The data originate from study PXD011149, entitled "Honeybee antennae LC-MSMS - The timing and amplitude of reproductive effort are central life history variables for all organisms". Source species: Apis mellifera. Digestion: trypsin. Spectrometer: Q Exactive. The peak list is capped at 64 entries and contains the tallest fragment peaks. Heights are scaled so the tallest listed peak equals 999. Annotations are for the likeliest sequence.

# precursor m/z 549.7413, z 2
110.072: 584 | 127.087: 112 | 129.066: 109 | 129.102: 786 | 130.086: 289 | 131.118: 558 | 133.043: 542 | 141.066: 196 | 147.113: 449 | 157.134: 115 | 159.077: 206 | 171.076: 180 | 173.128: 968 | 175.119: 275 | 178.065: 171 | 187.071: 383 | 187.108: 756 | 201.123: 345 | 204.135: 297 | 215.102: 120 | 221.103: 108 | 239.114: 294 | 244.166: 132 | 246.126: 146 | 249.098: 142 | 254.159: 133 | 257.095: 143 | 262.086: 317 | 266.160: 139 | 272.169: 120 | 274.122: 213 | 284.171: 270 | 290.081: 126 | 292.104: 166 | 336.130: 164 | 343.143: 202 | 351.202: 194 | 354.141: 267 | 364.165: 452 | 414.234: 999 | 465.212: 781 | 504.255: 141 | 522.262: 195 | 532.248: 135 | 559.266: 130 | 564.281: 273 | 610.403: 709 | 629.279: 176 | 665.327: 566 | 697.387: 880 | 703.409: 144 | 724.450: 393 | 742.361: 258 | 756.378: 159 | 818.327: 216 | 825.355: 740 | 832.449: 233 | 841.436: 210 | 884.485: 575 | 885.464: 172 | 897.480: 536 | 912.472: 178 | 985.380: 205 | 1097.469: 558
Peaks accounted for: 147.113 = y1 +K | 204.135 = y2 +G | 364.165 = y3 +C[Carbamidomethyl] | 465.212 = y4 +T | 564.281 = y5 +V | 665.327 = y6 +T | 825.355 = y7 +C[Carbamidomethyl] | 985.380 = y8 +C[Carbamidomethyl] | 274.122 = b2 +LC[Carbamidomethyl] | 129.102 = y1-H2O | 130.086 = y1-NH3 | 187.108 = y2-NH3 | 246.126 = a2 | 133.043 = imm(C(cam))
Shortlist: {"LC[Carbamidomethyl]C[Carbamidomethyl]TVTC[Carbamidomethyl]GK": "confident, 99%"}
Mods: carbamidomethylation on C2, carbamidomethylation on C3 and carbamidomethylation on C7 | Chemical formula: C42H75N13O15S3 | Error: +1.2 ppm | Cleavages seen: 8 of 8 | Species: Apis mellifera | Neutral mass: 1097.468 Da